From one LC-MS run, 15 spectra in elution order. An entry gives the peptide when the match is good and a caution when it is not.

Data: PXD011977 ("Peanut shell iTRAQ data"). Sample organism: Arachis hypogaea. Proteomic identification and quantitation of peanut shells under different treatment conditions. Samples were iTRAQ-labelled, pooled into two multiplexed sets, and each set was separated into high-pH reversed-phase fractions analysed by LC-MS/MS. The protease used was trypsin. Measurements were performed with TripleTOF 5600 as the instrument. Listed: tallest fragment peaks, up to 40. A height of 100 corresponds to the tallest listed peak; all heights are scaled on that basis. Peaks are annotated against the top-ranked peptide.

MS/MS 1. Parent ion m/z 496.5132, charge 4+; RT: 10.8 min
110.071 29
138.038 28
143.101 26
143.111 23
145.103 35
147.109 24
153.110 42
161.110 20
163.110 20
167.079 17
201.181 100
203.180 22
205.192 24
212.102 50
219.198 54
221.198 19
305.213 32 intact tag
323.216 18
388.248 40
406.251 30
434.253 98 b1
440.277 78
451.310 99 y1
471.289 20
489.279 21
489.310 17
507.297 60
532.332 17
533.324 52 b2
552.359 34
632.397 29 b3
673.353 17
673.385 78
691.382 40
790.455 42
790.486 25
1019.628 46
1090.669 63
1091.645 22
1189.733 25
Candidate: [iTRAQ8plex]-EVVATPNVTSDDK[iTRAQ8plex] - 0.90
Mods: an iTRAQ 8-plex tag on the N-terminus and an iTRAQ 8-plex tag on K13; Formula: C71[13C]14H143N21[15N]2O30

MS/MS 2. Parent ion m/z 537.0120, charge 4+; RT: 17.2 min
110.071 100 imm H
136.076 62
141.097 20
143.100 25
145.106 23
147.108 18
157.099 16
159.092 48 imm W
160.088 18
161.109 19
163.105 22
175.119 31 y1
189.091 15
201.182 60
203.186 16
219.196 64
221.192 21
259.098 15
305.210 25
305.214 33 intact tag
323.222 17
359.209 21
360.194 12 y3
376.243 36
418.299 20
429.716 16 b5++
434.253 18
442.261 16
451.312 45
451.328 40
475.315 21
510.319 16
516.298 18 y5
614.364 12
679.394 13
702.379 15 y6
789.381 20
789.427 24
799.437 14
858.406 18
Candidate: [iTRAQ8plex]-HETADIHTFSWGVANR - 0.90
Mods: an iTRAQ 8-plex tag on the N-terminus; Formula: C88[13C]7H141N28[15N]O28

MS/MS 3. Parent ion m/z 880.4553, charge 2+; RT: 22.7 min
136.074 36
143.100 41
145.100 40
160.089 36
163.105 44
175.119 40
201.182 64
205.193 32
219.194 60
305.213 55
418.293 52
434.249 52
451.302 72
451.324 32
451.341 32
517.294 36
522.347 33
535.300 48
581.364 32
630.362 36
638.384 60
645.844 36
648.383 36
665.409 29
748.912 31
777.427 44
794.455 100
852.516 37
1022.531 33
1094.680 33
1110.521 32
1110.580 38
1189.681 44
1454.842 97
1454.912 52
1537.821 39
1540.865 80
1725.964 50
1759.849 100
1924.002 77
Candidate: unassigned

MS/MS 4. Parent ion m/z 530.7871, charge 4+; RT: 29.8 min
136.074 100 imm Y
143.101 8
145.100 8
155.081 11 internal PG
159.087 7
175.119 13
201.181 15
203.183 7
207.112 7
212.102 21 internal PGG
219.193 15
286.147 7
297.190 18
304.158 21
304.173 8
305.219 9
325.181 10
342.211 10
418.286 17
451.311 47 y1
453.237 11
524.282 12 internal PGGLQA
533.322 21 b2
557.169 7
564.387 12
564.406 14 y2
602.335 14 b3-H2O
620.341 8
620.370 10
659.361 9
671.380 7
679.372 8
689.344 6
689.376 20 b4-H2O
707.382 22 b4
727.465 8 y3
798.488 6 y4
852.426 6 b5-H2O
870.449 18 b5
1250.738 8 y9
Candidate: [iTRAQ8plex]-LDSSYPGGLQAYIK[iTRAQ8plex] - 0.99
Mods: an iTRAQ 8-plex tag on the N-terminus and an iTRAQ 8-plex tag on K14; Formula: C83[13C]14H154N22[15N]2O28

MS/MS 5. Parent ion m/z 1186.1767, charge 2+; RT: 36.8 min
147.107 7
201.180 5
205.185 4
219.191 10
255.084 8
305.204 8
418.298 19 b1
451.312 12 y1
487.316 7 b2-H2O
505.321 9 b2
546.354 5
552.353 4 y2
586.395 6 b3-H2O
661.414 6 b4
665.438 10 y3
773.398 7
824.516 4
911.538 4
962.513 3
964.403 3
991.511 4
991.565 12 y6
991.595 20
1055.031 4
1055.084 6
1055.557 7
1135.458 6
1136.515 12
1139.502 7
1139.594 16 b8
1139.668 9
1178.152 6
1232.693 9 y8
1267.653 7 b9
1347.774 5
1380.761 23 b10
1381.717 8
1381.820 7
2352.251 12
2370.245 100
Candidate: [iTRAQ8plex]-LSVGYSLDQIPNDITK[iTRAQ8plex] - 0.90
Mods: an iTRAQ 8-plex tag on the N-terminus and an iTRAQ 8-plex tag on K16; Formula: C92[13C]14H175N25[15N]2O33

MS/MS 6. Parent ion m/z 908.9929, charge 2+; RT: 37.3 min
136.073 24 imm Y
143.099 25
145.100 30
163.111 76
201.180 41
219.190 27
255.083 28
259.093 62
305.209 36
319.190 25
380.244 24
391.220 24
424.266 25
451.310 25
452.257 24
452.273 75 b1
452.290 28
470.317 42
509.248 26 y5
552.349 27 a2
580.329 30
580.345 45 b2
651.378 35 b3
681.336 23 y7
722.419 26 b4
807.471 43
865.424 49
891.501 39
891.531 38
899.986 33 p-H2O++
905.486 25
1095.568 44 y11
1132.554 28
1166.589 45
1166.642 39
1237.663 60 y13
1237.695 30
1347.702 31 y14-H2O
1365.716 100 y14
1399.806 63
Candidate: [iTRAQ8plex]-FQAASTILATGGYGR - 0.90
Mods: an iTRAQ 8-plex tag on the N-terminus; Formula: C74[13C]7H129N22[15N]O24

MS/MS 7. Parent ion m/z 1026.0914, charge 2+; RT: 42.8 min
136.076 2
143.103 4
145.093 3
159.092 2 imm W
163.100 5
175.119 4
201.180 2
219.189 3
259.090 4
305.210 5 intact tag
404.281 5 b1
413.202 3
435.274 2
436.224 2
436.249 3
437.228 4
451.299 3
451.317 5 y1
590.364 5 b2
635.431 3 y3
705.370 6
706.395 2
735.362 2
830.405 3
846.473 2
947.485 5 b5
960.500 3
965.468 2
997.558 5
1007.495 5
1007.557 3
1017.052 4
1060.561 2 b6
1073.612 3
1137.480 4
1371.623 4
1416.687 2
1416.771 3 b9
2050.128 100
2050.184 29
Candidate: [iTRAQ8plex]-VWDQNLLQDALK[iTRAQ8plex] - 0.90
Mods: an iTRAQ 8-plex tag on the N-terminus and an iTRAQ 8-plex tag on K12; Formula: C79[13C]14H151N23[15N]2O26

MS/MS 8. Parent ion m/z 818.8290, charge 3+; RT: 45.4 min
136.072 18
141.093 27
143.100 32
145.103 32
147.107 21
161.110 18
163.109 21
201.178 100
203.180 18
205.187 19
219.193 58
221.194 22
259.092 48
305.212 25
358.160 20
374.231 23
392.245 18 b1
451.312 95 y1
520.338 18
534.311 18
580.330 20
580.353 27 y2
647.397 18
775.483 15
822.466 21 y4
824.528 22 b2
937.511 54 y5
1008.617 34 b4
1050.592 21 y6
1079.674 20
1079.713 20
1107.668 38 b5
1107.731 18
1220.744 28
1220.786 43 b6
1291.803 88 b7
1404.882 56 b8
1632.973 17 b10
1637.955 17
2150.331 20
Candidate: [iTRAQ8plex]-SK[iTRAQ8plex]PSVLALIDELEK[iTRAQ8plex] - 0.99
Mods: an iTRAQ 8-plex tag on the N-terminus, an iTRAQ 8-plex tag on K2 and an iTRAQ 8-plex tag on K14; Formula: C90[13C]21H192N25[15N]3O32

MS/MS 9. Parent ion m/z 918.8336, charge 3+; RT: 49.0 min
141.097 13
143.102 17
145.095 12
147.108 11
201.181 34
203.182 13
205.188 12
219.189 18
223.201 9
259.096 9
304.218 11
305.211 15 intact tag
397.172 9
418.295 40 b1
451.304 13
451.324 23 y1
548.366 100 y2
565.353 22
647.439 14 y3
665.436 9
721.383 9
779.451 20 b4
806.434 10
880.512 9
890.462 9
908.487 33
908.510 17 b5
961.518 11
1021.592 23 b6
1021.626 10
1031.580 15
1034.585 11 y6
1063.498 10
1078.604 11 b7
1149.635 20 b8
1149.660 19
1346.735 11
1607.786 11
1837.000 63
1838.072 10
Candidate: [iTRAQ8plex]-IFVDELGAQENSLLNC[Carbamidomethyl]VPK[iTRAQ8plex] - 0.99
Mods: an iTRAQ 8-plex tag on the N-terminus, carbamidomethylation on C16 and an iTRAQ 8-plex tag on K19; Formula: C108[13C]14H200N30[15N]2O37S

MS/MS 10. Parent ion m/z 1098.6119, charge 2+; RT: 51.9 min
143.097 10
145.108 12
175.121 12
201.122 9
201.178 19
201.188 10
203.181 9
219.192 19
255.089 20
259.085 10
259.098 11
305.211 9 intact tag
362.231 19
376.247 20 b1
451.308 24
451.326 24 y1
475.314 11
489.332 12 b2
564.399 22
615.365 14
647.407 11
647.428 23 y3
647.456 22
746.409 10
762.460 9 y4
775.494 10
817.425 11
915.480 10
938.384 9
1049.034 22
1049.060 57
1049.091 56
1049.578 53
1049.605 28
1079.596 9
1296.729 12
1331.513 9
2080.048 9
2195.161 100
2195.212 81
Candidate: [iTRAQ8plex]-AIQEAYEVLIDPVK[iTRAQ8plex] - 0.90
Mods: an iTRAQ 8-plex tag on the N-terminus and an iTRAQ 8-plex tag on K14; Formula: C87[13C]14H166N22[15N]2O29

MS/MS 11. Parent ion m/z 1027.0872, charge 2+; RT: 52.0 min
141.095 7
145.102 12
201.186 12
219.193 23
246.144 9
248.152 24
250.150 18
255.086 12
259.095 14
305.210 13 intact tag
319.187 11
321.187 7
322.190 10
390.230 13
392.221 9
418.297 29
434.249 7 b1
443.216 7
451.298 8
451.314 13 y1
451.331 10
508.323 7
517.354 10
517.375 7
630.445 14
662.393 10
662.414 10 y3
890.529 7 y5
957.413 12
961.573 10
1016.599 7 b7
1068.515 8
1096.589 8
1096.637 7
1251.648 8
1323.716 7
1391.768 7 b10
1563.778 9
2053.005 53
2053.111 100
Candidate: [iTRAQ8plex]-EAIIDGLFDLPNK[iTRAQ8plex] - 0.85; [iTRAQ8plex]-IVLEMAGVENALGK[iTRAQ8plex] with an M+1 precursor - 0.05
Mods: an iTRAQ 8-plex tag on the N-terminus and an iTRAQ 8-plex tag on K13; Formula: C80[13C]14H153N21[15N]2O27

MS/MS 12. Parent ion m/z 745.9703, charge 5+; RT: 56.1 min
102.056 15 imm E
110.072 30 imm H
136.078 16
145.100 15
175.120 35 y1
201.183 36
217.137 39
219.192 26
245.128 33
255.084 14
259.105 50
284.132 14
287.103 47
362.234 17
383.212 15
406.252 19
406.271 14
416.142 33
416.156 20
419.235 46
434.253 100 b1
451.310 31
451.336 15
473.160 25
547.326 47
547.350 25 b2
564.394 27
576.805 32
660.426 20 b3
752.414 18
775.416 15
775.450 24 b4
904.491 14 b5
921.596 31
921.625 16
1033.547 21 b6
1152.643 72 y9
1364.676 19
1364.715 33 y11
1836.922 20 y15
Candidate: [iTRAQ8plex]-ELLDEEAEQFLMHPFIDPDPERPWLAQR - 0.90
Mods: an iTRAQ 8-plex tag on the N-terminus; Formula: C162[13C]7H253N42[15N]O50S

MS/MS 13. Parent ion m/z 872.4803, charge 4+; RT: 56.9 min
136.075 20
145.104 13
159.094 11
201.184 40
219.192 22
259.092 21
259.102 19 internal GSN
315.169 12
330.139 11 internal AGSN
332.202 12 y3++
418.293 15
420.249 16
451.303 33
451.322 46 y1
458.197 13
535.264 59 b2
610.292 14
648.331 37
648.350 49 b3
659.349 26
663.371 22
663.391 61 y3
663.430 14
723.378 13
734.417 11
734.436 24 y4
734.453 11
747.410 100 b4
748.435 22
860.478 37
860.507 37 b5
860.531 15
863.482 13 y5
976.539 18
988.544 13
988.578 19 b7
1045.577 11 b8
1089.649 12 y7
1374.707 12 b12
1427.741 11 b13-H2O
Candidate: [iTRAQ8plex]-DDLVIGAGSNAGALLVDGLGDGILLEAPDK[iTRAQ8plex] - 0.90
Mods: an iTRAQ 8-plex tag on the N-terminus and an iTRAQ 8-plex tag on K30; Formula: C139[13C]14H256N38[15N]2O51

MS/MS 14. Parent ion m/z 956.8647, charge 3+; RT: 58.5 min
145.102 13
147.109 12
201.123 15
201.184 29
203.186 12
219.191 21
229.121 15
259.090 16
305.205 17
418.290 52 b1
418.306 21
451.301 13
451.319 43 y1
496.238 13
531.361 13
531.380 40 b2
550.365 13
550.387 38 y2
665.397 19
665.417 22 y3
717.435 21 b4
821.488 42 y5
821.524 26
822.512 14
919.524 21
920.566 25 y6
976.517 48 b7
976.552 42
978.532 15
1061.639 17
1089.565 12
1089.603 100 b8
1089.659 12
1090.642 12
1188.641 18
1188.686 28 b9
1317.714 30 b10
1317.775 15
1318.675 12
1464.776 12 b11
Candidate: [iTRAQ8plex]-IIGESDGIVEFLQNEVGVDVK[iTRAQ8plex] - 0.99
Mods: an iTRAQ 8-plex tag on the N-terminus and an iTRAQ 8-plex tag on K21; Formula: C114[13C]14H210N30[15N]2O41

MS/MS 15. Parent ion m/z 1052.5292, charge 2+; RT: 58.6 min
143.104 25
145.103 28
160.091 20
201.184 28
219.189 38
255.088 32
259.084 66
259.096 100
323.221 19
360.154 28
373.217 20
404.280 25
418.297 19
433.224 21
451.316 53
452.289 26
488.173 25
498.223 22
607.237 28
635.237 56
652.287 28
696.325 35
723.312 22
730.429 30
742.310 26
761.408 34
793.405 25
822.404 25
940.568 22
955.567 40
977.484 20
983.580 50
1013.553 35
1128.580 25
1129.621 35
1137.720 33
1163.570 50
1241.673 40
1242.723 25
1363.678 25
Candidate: no confident match